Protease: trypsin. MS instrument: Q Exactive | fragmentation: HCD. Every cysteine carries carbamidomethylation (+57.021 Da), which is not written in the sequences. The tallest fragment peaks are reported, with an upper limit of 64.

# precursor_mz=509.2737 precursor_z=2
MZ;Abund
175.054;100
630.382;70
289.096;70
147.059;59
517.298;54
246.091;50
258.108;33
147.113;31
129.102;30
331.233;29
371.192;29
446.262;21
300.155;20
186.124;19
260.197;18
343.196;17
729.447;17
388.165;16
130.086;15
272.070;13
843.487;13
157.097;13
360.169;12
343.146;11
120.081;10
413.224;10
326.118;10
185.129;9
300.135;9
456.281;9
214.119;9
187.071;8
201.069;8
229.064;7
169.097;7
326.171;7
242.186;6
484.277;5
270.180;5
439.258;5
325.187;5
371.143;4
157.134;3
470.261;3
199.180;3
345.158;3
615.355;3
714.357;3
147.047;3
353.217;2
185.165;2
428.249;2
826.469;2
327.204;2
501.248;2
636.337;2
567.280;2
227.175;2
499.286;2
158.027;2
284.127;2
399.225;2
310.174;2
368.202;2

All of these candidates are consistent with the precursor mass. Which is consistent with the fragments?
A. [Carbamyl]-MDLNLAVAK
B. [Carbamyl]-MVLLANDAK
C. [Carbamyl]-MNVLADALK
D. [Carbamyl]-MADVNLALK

C, [Carbamyl]-MNVLADALK.

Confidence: 85%
Fragment ions:
ion	m/z
y1-H2O	129.102
y1-NH3	130.086
a1	147.059
y1	147.113
int. LA-CO	157.134
b1	175.054
int. LA	185.129
int. NV-CO	186.124
int. AD	187.071
int. NV	214.119
y2-H2O	242.186
int. ADA	258.108
y2	260.197
b2-NH3	272.070
b2	289.096
int. LAD	300.155
int. NVL	327.204
y3	331.233
a3	360.169
int. LADA	371.192
b3	388.165
int. VLAD	399.225
y4-H2O	428.249
y4	446.262
y5-H2O	499.286
b4	501.248
y5	517.298
y6	630.382
y7	729.447
y8-NH3	826.469
y8	843.487